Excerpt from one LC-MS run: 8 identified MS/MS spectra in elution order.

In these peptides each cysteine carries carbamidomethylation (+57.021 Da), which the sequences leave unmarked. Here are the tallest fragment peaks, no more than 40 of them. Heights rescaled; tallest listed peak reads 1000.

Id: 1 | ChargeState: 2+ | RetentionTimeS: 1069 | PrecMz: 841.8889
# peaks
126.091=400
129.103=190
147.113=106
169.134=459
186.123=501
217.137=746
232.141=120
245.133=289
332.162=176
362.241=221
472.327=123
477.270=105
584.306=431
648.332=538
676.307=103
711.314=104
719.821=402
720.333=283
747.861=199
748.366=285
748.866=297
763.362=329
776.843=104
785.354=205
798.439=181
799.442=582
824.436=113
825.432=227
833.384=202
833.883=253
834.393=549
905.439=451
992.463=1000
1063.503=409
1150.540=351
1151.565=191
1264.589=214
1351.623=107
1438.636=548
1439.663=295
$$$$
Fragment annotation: 129.103 y1-H2O+; 147.113 y1+; 217.137 a2+; 245.133 b2+; 332.162 b3+; 362.241 y3+; 477.270 y4+; 648.332 y6+; 676.307 y14++; 711.314 y15-NH3++; 719.821 y15++; 763.362 y7+; 776.843 y16-NH3++; 785.354 y16++; 833.384 parent-NH3++; 833.883 parent-NH3++ iso1; 834.393 y8+; 905.439 y9+; 992.463 y10+; 1063.503 y11+; 1150.540 y12+; 1264.589 y13+; 1351.623 y14+; 1438.636 y15+
Interpretation: IMSSNSASAAN[Deamidated]GNDSKK
Probability correct: 0.98
Could also be: none
Modifications: deamidation on N11; Cleavages seen: 14 of 16; Protein match: Polypyrimidine tract-binding protein 1 (PTBP1, P26599); Neutral mass: 1681.763 Da

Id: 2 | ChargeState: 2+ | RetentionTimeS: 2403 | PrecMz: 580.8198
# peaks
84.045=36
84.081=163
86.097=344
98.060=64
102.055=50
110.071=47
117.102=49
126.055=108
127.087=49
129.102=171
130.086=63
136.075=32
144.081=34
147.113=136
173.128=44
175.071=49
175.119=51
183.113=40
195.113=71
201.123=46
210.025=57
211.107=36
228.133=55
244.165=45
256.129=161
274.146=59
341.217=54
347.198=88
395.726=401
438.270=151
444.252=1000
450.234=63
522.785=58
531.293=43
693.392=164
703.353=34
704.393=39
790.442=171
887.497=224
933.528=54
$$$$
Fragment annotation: 84.081 immonium K-NH3; 129.102 y1-H2O+; 130.086 y1-NH3+; 147.113 y1+; 175.071 b2+; 195.113 int PP; 244.165 y2+; 256.129 b3-H2O+; 341.217 y3+; 347.198 y7++; 395.726 y8++; 438.270 y4+; 444.252 y9++; 450.234 b5-H2O+; 693.392 y7+; 790.442 y8+; 887.497 y9+
Interpretation: SSVPPPSAPPPK
Probability correct: 0.99
Could also be: none
Modifications: none; Cleavages seen: 8 of 11; Protein match: Nucleolar and coiled-body phosphoprotein 1 (NOLC1, Q14978); Neutral mass: 1159.625 Da

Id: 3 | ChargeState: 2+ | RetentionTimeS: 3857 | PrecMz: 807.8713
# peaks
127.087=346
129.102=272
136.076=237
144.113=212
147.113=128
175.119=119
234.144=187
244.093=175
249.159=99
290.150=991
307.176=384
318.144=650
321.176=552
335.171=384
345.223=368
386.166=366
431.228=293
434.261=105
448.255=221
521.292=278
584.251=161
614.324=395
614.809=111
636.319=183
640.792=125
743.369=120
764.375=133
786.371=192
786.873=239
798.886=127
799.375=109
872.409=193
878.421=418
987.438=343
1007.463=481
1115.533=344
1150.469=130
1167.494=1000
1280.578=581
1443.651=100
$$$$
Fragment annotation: 129.102 y1-H2O+; 136.076 immonium Y; 144.113 a1+; 147.113 y1+; 234.144 y2+; 244.093 int EN; 307.176 a2+; 318.144 b2-NH3+; 321.176 y3+; 335.171 b2+; 431.228 b3-NH3+; 434.261 y4+; 448.255 b3+; 521.292 y5+; 584.251 y10++; 636.319 y6+; 640.792 y11++; 764.375 y7+; 878.421 y8+; 1007.463 y9+; 1150.469 y10-NH3+; 1167.494 y10+; 1280.578 y11+; 1443.651 y12+
Interpretation: [Carbamyl]-KYICENQDSISSK
Probability correct: 0.90
Could also be: none
Modifications: carbamylation on the N-terminus; Cleavages seen: 12 of 12; Protein match: Albumin (ALB, P02768); Neutral mass: 1613.728 Da
Further peaks fit a co-eluting peptide: AAQDIKDEEPGDLGR (2+), giving 175.119 y1+; 345.223 y3+; 386.166 b4+; 614.324 y6+; 743.369 y7+; 872.409 y8+; 987.438 y9+; 1115.533 y10+

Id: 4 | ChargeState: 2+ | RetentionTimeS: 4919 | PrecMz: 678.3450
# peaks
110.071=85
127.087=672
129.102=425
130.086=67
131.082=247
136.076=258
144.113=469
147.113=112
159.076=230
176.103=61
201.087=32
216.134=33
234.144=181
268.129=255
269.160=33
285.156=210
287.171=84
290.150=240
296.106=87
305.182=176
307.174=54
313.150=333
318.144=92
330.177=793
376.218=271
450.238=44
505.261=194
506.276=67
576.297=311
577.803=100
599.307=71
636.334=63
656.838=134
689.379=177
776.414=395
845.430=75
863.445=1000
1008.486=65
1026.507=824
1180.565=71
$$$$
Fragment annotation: 129.102 y1-H2O+; 130.086 y1-NH3+; 131.082 int AS-CO; 136.076 immonium Y; 147.113 y1+; 159.076 int AS; 201.087 int AE; 216.134 y2-H2O+; 234.144 y2+; 287.171 y3-H2O+; 305.182 y3+; 313.150 b3-NH3+; 330.177 b3+; 376.218 y4+; 505.261 y5+; 576.297 y6+; 577.803 y11++; 689.379 y7+; 776.414 y8+; 845.430 y9-H2O+; 863.445 y9+; 1026.507 y10+
Interpretation: [Carbamyl]-SAKYSSLAEAASK
Probability correct: 0.98
Could also be: none
Modifications: carbamylation on the N-terminus; Cleavages seen: 11 of 12; Protein match: Carbonic anhydrase 1 (CA1, P00915); Neutral mass: 1354.675 Da

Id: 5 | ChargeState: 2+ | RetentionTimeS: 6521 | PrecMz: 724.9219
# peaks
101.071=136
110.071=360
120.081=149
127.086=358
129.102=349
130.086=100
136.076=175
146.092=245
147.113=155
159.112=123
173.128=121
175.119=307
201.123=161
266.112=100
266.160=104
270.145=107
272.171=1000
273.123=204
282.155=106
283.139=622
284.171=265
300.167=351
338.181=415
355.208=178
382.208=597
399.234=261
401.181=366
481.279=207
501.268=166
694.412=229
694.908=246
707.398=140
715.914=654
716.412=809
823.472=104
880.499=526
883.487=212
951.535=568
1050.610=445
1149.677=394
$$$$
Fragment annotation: 101.071 immonium Q; 110.071 immonium H; 129.102 y1-H2O+; 130.086 y1-NH3+; 147.113 y1+; 266.160 y2-H2O+; 272.171 a2+; 282.155 b2-H2O+; 283.139 b2-NH3+; 284.171 y2+; 300.167 b2+; 338.181 y3-NH3+; 355.208 y3+; 382.208 b3-NH3+; 399.234 b3+; 481.279 b4-NH3+; 715.914 parent-H2O++; 716.412 parent-NH3++; 823.472 y8+; 880.499 y9+; 951.535 y10+; 1050.610 y11+; 1149.677 y12+
Interpretation: [Carbamyl]-QKVVAGVANALAHK
Probability correct: 0.99
Could also be: none
Modifications: carbamylation on the N-terminus; Cleavages seen: 8 of 13; Neutral mass: 1447.829 Da

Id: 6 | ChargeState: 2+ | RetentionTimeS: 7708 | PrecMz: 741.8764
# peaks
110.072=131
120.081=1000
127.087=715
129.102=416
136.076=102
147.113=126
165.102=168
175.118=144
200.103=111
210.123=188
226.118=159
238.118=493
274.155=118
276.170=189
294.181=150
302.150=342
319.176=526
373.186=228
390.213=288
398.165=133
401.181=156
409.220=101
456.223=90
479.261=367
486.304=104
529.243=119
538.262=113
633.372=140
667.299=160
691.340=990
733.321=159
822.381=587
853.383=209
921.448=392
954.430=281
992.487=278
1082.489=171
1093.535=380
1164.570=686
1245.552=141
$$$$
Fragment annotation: 120.081 immonium F; 129.102 y1-H2O+; 147.113 y1+; 276.170 y2-H2O+; 294.181 y2+; 302.150 b2-NH3+; 319.176 b2+; 373.186 b3-NH3+; 390.213 b3+; 398.165 int PDGQ; 479.261 y4+; 538.262 y10-H2O++; 691.340 y6+; 822.381 y7+; 921.448 y8+; 992.487 y9+; 1093.535 y10+; 1164.570 y11+
Interpretation: [Carbamyl]-FKATAVMPDGQFK
Probability correct: 0.98
Could also be: none
Modifications: carbamylation on the N-terminus; Cleavages seen: 9 of 12; Protein match: Peroxiredoxin-1 (PRDX1, Q06830); Neutral mass: 1481.738 Da

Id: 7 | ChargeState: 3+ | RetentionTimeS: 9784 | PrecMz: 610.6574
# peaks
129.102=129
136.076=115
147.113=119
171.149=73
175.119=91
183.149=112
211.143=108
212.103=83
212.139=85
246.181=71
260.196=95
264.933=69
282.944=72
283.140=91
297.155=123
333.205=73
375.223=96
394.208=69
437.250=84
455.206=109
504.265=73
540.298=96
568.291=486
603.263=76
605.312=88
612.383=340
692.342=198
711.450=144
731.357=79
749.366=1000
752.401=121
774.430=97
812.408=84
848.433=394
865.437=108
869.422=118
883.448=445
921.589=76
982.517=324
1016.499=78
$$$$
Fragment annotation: 129.102 y1-H2O+; 147.113 y1+; 183.149 int LP-CO; 211.143 int LP; 246.181 y2+; 375.223 y3+; 437.250 int SVHL; 455.206 b4+; 504.265 y4+; 540.298 a5+; 568.291 b5+; 605.312 y5+; 692.342 y6+; 731.357 y7-H2O+; 749.366 y7+; 812.408 b7+; 848.433 y8+; 865.437 b8-H2O+; 883.448 b8+; 982.517 b9+
Interpretation: MSVHLPFAVVGSTEEVK
Probability correct: 0.99
Could also be: none
Modifications: none; Cleavages seen: 12 of 16; Protein match: Septin-11 (SEPTIN11, Q9NVA2); Neutral mass: 1828.950 Da

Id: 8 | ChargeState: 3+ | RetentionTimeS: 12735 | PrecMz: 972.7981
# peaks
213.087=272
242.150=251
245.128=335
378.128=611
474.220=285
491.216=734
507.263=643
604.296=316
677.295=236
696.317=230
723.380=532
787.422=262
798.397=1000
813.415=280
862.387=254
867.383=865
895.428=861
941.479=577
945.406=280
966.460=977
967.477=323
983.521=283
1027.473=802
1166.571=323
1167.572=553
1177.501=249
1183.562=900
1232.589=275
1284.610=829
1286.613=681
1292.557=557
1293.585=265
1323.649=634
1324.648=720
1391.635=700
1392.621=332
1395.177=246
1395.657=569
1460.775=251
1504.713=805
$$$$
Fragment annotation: 242.150 int IQ; 245.128 int PF; 474.220 b4+; 507.263 y4+; 696.317 b13++; 798.397 y7+; 862.387 b8+; 895.428 y8-NH3+; 1027.473 y9+; 1183.562 y11+; 1284.610 y12+; 1292.557 b12+; 1391.635 b13+; 1395.657 y13-NH3+; 1504.713 b14+
Interpretation: DKETPSGFTVDDVIQTGVDNPGHPFIM
Probability correct: 0.90
Could also be: none
Modifications: none; Cleavages seen: 10 of 26; Protein match: Creatine kinase M-type (CKM, P06732); Neutral mass: 2915.372 Da

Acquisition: The analysed material came from Homo sapiens. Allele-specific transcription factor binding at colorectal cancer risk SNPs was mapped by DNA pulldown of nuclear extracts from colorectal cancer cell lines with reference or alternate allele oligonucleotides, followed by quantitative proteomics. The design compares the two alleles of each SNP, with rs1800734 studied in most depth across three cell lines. The sample: strain: LoVo. Fragment ions were generated by HCD.